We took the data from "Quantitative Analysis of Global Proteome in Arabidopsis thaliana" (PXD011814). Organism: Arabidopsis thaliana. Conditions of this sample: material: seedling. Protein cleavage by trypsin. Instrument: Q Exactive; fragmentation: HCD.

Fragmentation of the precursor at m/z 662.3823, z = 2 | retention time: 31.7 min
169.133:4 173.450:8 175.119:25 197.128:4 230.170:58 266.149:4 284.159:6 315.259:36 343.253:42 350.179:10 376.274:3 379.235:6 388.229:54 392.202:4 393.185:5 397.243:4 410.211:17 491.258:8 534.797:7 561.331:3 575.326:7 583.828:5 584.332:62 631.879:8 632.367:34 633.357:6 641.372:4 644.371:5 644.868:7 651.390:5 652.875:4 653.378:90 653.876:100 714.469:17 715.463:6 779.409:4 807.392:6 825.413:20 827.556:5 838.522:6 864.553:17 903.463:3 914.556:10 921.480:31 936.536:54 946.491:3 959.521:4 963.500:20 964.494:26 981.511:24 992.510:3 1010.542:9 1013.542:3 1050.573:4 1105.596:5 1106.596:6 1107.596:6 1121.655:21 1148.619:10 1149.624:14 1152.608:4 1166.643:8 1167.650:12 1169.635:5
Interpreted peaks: -
Peptide: no peptide assigned